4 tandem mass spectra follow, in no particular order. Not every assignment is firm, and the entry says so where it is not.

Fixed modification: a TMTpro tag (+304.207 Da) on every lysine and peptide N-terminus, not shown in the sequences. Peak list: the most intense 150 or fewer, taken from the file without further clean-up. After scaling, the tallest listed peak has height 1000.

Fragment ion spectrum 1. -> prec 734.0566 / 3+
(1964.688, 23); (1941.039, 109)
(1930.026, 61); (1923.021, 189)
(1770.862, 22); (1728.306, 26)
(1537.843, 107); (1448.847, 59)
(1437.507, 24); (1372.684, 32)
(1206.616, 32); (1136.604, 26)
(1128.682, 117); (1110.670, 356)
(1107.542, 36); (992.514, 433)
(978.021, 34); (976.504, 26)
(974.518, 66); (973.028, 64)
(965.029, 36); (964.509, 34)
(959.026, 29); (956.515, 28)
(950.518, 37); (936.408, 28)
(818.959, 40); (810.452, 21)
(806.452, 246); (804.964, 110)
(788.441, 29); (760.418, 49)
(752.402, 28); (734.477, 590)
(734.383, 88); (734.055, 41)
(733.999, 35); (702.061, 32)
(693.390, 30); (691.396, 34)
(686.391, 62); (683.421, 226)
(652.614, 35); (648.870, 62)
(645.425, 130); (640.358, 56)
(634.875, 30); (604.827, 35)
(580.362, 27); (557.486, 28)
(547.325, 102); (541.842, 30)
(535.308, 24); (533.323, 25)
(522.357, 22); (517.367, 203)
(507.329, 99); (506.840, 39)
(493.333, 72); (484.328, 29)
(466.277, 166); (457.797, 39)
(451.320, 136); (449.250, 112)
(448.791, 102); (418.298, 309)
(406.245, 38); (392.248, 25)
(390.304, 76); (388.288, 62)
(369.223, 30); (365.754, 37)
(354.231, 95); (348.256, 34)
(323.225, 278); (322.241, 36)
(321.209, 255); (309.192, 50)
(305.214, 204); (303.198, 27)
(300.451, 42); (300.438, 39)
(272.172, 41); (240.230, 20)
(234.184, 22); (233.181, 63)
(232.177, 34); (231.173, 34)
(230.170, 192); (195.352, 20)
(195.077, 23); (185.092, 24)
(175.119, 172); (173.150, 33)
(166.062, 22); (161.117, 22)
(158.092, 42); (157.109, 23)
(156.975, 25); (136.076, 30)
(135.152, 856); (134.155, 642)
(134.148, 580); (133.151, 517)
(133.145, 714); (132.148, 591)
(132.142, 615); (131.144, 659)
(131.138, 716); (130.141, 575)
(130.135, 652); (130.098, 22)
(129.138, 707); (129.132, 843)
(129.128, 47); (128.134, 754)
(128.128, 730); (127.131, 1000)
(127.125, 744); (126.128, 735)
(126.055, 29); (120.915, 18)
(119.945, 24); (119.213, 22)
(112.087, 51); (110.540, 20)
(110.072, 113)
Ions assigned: y1 (175.119), y2 (272.172), y3 (369.223), y4 (466.277), y8 (806.452), y10 (992.514), y11 (1107.542), y12 (1206.616), b1 (418.298), b3 2+ (365.754), b7 2+ (604.827), y1-H2O (157.109), y1-NH3 (158.092), y4-NH3 (449.250), y8-H2O (788.441), y14-H3PO4 (1372.684), b5-H3PO4 2+ (448.791), b7-H3PO4 (1110.670), b9-H3PO4 2+ (648.870), b12-H3PO4 (1537.843), b13-H3PO4 2+ (818.959), a1 (390.304), prec 3+ (734.055), immonium R-NH3 (112.087), tag ion (305.214), reporter ion (126.128), reporter ion (127.125), reporter ion (127.131), reporter ion (128.128), reporter ion (128.134), reporter ion (129.128), reporter ion (129.132), reporter ion (129.138), reporter ion (130.135), reporter ion (130.141), reporter ion (131.138), reporter ion (131.144), reporter ion (132.142), reporter ion (132.148), reporter ion (133.145), reporter ion (133.151), reporter ion (134.148), reporter ion (134.155), reporter ion (135.152), prec 3+ M+1 (734.383)
Peptide candidates:
- LRRPS[+79.9663]VN[+0.9840]GEPGSVPPPR (strong)

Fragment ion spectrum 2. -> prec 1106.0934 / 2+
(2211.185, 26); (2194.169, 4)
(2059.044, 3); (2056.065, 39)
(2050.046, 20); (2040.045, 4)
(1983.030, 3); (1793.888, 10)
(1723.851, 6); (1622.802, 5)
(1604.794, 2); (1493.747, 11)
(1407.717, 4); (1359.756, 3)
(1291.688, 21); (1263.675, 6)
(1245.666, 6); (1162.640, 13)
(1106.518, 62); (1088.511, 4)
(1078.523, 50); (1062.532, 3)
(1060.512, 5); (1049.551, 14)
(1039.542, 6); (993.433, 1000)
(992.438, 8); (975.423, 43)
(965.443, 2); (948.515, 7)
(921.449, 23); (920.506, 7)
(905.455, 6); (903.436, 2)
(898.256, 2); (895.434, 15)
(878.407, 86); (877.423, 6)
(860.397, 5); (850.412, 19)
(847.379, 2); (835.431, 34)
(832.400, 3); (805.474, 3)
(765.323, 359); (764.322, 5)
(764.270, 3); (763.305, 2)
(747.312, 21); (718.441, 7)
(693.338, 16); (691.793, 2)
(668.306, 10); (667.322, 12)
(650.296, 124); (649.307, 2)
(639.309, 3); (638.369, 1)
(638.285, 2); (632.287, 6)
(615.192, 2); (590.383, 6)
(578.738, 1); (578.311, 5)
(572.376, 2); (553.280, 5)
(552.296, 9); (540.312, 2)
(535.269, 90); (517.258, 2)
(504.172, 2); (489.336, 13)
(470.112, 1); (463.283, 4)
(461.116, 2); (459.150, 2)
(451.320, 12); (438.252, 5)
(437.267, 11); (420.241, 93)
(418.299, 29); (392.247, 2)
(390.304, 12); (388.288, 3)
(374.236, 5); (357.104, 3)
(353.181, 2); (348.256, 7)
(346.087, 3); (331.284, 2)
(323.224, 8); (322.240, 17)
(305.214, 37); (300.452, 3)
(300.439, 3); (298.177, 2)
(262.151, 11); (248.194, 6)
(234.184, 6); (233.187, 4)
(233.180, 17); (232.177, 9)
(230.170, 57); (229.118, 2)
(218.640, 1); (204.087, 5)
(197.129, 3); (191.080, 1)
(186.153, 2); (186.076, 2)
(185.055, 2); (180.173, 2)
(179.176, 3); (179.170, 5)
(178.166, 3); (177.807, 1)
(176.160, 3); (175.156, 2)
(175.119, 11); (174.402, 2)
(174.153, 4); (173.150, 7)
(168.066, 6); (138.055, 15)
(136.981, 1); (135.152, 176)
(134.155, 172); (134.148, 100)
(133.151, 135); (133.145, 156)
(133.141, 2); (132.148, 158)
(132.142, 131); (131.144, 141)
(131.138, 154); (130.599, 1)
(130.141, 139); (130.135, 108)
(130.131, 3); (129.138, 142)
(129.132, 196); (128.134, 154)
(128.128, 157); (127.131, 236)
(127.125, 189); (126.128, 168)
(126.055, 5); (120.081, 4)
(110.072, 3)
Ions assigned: y1 (175.119), y2 (262.151), y5 (639.309), y7 (835.431), y8 (948.515), y11 (1291.688), y13 (1493.747), y16 (1793.888), b1 (418.299), b2 (489.336), b3 (590.383), b4 (718.441), b5 (805.474), b6 (920.506), b7 (1049.551), b9 (1263.675), b3-H2O (572.376), b9-H2O (1245.666), a1 (390.304), prec (2211.185), immonium F (120.081), tag ion (305.214), reporter ion (126.128), reporter ion (127.125), reporter ion (127.131), reporter ion (128.128), reporter ion (128.134), reporter ion (129.132), reporter ion (129.138), reporter ion (130.131), reporter ion (130.135), reporter ion (130.141), reporter ion (131.138), reporter ion (131.144), reporter ion (132.142), reporter ion (132.148), reporter ion (133.141), reporter ion (133.145), reporter ion (133.151), reporter ion (134.148), reporter ion (134.155), reporter ion (135.152)
Peptide candidates:
- LATQSN[+0.9840]EITIPVTFESR (strong)

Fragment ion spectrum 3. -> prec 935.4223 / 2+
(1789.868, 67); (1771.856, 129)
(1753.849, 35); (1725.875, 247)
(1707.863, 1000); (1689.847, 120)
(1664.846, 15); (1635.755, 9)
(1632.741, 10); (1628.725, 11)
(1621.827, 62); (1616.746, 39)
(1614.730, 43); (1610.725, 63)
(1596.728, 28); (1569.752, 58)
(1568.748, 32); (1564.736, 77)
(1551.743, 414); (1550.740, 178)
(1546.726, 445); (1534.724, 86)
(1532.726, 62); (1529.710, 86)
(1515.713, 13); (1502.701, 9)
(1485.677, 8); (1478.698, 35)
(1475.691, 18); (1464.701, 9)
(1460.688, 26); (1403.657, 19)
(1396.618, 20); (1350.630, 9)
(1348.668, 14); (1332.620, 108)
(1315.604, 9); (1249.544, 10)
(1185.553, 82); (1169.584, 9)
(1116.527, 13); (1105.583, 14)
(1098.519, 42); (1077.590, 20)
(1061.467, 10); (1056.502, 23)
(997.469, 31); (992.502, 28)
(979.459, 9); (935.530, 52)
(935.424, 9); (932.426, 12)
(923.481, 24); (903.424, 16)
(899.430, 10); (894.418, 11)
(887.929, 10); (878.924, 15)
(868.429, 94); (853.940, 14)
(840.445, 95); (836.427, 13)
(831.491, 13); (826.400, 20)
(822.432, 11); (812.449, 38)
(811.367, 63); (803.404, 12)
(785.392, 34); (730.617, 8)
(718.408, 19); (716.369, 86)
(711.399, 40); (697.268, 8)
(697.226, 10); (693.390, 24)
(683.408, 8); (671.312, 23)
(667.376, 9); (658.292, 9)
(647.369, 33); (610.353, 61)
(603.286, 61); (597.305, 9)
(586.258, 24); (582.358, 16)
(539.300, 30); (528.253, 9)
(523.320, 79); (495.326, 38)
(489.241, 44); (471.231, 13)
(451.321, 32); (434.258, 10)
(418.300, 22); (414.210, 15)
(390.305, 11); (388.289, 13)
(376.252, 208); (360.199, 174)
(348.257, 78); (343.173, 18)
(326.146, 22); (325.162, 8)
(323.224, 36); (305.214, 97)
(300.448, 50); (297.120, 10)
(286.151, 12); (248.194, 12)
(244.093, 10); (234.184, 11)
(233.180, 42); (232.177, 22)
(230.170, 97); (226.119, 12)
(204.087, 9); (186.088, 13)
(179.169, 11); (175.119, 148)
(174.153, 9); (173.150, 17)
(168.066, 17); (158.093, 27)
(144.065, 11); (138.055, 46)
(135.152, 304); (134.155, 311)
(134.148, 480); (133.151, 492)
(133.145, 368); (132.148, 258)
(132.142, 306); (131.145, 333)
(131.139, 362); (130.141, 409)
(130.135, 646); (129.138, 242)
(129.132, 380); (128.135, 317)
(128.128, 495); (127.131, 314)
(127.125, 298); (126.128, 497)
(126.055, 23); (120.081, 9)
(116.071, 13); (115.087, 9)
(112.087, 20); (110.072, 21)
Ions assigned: y1 (175.119), y3 (360.199), y4 (489.241), y5 (603.286), y6 (716.369), y7 (803.404), b1 (376.252), b2 (523.320), b3 (610.353), y1-NH3 (158.093), y2-NH3 (286.151), y3-NH3 (343.173), y4-H2O (471.231), y5-NH3 (586.258), y7-H2O (785.392), y8-H2O (932.426), y9-H2O (1061.467), y12-H3PO4 (1396.618), b4-H3PO4 (693.390), b5-H3PO4 (822.432), b7-H3PO4 (1056.502), b8-H3PO4 (1169.584), b8-H2O (1249.544), a1 (348.257), a2 (495.326), a3 (582.358), prec-CH4SO 2+ (903.424), prec 2+ (935.424), immonium R-NH3 (112.087), immonium F (120.081), tag ion (305.214), reporter ion (126.128), reporter ion (127.125), reporter ion (127.131), reporter ion (128.128), reporter ion (128.135), reporter ion (129.132), reporter ion (129.138), reporter ion (130.135), reporter ion (130.141), reporter ion (131.139), reporter ion (131.145), reporter ion (132.142), reporter ion (132.148), reporter ion (133.145), reporter ion (133.151), reporter ion (134.148), reporter ion (134.155), reporter ion (135.152)
Peptide candidates:
- AFST[+79.9663]Q[+0.9840]M[+15.9949]SINEGQR (strong)

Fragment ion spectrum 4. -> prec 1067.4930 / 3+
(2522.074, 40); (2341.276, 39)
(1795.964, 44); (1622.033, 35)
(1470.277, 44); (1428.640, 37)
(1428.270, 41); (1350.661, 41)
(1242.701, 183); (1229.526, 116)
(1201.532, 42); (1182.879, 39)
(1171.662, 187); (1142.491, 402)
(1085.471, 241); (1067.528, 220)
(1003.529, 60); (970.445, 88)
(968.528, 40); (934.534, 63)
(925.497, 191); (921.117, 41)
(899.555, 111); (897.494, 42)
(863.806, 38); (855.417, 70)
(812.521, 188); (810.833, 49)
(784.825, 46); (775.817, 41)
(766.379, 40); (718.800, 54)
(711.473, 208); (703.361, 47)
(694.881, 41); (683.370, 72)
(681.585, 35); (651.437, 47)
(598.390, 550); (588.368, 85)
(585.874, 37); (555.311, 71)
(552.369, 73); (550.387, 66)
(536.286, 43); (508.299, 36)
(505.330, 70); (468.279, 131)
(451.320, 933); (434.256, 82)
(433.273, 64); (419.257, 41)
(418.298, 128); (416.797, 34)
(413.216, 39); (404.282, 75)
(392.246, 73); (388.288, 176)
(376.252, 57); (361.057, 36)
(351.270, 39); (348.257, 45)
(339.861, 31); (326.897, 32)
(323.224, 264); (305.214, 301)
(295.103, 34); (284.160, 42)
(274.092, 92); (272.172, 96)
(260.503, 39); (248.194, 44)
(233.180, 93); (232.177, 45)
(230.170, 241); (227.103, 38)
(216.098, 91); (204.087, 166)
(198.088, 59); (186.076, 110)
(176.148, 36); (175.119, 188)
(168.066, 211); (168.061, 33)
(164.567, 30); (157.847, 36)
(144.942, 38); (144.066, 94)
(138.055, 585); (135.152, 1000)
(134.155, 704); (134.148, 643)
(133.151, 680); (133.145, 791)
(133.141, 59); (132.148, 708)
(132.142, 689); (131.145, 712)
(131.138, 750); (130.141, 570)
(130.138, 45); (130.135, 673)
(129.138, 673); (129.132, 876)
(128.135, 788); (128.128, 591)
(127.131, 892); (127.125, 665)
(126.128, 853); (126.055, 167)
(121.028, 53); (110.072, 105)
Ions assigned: y1 (451.320), y2 (598.390), y3 (711.473), y4 (812.521), y5 (899.555), y8 (1171.662), y9 (1242.701), b1 (468.279), b2 (555.311), b3 (683.370), b5 (855.417), b6 (970.445), b7 (1085.471), b8 (1142.491), b9 (1229.526), a9 (1201.532), int. AGS-H2O (198.088), int. AGS (216.098), tag ion (305.214), reporter ion (126.128), reporter ion (127.125), reporter ion (127.131), reporter ion (128.128), reporter ion (128.135), reporter ion (129.132), reporter ion (129.138), reporter ion (130.135), reporter ion (130.138), reporter ion (130.141), reporter ion (131.138), reporter ion (131.145), reporter ion (132.142), reporter ion (132.148), reporter ion (133.141), reporter ion (133.145), reporter ion (133.151), reporter ion (134.148), reporter ion (134.155), reporter ion (135.152)
Peptide candidates:
- YSQGDDDGSSS[+79.9663]SGGSSVAGSQSTLFK at M+1 (very weak)
- YSQGDDDGSSSS[+79.9663]GGSSVAGSQSTLFK at M+1 (very weak)
- YSQGDDDGSSSSGGS[+79.9663]SVAGSQSTLFK at M+1 (very weak)
- YSQGDDDGSSSSGGSS[+79.9663]VAGSQSTLFK at M+1 (very weak)

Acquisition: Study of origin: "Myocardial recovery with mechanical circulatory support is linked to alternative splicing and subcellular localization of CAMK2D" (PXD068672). The analysed material came from Homo sapiens. Protease used: trypsin. Acquired on Q Exactive HF-X. These are deconvoluted peaks, so an ion of higher charge, the precursor included, can appear at its 1+ m/z.